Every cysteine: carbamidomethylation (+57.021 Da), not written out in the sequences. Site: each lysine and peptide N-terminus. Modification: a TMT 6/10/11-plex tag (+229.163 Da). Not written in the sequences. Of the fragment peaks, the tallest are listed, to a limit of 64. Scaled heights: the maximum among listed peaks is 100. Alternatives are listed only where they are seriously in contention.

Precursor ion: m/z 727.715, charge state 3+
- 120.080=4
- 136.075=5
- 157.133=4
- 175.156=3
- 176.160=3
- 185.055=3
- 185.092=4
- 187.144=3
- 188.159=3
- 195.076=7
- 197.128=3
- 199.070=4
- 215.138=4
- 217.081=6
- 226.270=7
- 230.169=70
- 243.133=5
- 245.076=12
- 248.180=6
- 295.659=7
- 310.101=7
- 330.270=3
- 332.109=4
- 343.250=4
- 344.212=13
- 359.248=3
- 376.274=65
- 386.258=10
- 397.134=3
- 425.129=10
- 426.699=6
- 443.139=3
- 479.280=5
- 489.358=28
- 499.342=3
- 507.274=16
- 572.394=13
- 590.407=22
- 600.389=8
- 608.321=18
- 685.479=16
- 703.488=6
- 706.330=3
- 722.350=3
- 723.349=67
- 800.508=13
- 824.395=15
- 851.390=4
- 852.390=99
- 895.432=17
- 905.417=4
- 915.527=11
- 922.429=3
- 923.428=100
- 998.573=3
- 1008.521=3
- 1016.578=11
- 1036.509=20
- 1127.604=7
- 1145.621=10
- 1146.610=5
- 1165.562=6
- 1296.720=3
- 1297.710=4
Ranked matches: not identified
Measured neutral mass: 2180.123 Da

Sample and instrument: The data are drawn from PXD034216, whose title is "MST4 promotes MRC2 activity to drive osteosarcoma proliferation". Sample species: Homo sapiens. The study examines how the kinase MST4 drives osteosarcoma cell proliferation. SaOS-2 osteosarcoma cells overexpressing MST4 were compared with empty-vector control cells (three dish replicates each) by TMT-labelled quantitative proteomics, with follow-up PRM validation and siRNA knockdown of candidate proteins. Sample details: strain: SaOS-2; material: osteosarcoma cells; tmt mix: MST4 overexpression and empty vector control, three replicates each. The peptides come from proteins digested with trypsin. Note that the data were acquired on Orbitrap Fusion with HCD fragmentation.